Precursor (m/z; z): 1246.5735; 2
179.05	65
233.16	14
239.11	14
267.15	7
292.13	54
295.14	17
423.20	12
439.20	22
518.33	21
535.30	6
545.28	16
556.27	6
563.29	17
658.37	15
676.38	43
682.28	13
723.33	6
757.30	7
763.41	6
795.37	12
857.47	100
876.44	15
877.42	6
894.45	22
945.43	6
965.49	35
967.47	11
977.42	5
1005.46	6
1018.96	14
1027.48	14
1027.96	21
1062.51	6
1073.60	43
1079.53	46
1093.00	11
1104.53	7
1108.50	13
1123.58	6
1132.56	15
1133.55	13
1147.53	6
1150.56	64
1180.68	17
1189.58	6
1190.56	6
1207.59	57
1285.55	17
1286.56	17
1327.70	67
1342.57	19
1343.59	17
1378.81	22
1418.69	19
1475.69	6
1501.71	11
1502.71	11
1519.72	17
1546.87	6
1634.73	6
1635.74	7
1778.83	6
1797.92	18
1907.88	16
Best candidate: HTGPGILSMANAGPNTN[Deamidated]GSQFFIC[Carbamidomethyl], probability 95%
Modifications: deamidation on N17 and carbamidomethylation on C24
Chemical formula: C107H162N30O35S2
Calculated monoisotopic mass: 2491.1260 Da
Explained intensity: 57%
Protein's organism: Homo sapiens
Neutral mass: 2491.132 Da
Order taken from the database: H1-T2, G3-I6, P14-N15, N17-F21
Peak annotations:
y1 179.05
b12 1150.56
b13 1207.59
y2 292.13
b11 1079.53
b7 676.38
b10 965.49
y3 439.20
b9 894.45
b15 1418.69
y12 1342.57
internal-FF 295.14
b6 563.29
y11 1285.55
b16 1519.72
b6-H2O 545.28
b9-H2O 876.44
b7-H2O 658.37
b12-H2O 1132.56
b21++ 1027.48
b2 239.11
b21-NH3++ 1018.96
b12-NH3 1133.55
internal-QFF 423.20
b16-NH3 1502.71
b16-H2O 1501.71
internal-FF-CO 267.15
b8 763.41
b13-H2O 1189.58
a6 535.30
b13-NH3 1190.56
b20-NH3++ 945.43

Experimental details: The sample under study is from Homo sapiens. Sample details: strain: LoVo. The peptide ions were fragmented by HCD.